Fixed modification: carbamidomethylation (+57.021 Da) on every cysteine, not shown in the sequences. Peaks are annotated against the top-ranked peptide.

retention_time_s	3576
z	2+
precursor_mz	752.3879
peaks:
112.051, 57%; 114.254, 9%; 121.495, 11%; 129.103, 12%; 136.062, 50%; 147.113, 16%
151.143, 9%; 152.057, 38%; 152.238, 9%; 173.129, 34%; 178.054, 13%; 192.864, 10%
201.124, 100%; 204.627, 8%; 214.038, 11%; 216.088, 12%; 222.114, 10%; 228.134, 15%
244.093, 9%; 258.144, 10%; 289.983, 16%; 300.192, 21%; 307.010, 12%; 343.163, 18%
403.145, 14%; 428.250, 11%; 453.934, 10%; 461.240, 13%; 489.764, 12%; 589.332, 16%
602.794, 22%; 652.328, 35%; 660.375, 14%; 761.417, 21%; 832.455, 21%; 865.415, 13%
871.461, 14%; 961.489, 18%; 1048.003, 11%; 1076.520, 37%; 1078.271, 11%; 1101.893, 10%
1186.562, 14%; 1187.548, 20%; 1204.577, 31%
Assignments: {"y1+ +K": 147.11, "y4+ +ANE": 461.24, "y5+ +K": 589.33, "y6+ +A": 660.38, "y7+ +T": 761.42, "y8+ +A": 832.46, "y9+ +E": 961.49, "y10+ +D": 1076.52, "y11+ +Q": 1204.58, "y11++": 602.79, "y12++ +V": 652.33, "b2+ +SL": 201.12, "b3+ +V": 300.19, "b4+ +Q": 428.25, "y1-H2O+": 129.10, "y2-H2O+": 258.14, "y11-H2O+": 1186.56, "y11-NH3+": 1187.55, "a2+": 173.13, "internal VQ": 228.13, "internal QD": 244.09, "internal VQD": 343.16}
First choice: SLVQDEATAKANEK (prob. 99%)
Share of listed intensity explained: 58%; Neutral mass: 1502.761 Da

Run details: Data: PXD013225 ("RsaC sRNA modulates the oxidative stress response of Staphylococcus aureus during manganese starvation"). Origin (species): Staphylococcus aureus. Recorded for this sample: material: cytoplasmic proteins; method: label-free nanoLC-MS/MS. Protein cleavage by trypsin.